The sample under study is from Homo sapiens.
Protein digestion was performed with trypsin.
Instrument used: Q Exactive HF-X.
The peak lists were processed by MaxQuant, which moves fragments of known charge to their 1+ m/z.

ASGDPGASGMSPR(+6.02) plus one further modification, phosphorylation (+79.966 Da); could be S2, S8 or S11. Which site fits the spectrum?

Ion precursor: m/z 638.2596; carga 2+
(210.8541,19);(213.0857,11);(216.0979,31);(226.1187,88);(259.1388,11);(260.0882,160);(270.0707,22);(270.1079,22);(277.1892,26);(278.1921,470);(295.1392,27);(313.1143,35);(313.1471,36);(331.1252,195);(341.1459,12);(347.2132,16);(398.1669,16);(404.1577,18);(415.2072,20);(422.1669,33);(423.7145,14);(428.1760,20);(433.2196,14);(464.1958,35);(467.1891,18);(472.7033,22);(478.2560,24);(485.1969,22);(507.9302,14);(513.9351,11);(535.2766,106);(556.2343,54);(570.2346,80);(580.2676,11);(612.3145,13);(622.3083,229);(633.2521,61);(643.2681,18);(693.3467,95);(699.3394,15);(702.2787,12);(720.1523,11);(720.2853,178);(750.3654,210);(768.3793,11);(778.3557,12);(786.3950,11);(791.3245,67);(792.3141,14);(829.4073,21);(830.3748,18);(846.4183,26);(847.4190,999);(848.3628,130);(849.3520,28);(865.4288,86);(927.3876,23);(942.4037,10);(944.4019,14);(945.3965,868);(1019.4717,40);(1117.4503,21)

The site is S11, that is, ASGDPGASGMS(+79.97)PR(+6.02). The fragment evidence, y5 at 633.2521 and b8 at 643.2681, agrees with S11 but not with S8. Ion(s) b4 at 331.1252, y6 at 720.2853 and y9 at 945.3965: match for S11, no match for S2.

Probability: 0.99
Fragment ions:
278.1921: y2
633.2521: y5
720.2853: y6
791.3245: y7
945.3965: y9
1117.4503: y11
216.0979: b3
331.1252: b4
428.1760: b5
485.1969: b6
556.2343: b7
643.2681: b8
347.2132: y3-H3PO4
478.2560: y4-H3PO4
535.2766: y5-H3PO4
622.3083: y6-H3PO4
702.2787: y6-H2O
693.3467: y7-H3PO4
750.3654: y8-H3PO4
847.4190: y9-H3PO4
927.3876: y9-H2O
464.1958: y9-H2O²⁺
1019.4717: y11-H3PO4
313.1143: b4-H2O
467.1891: b6-H2O
213.0857: int. DP
226.1187: int. PGA
260.0882: int. SGD
270.1079: int. GDP
341.1459: int. DPGA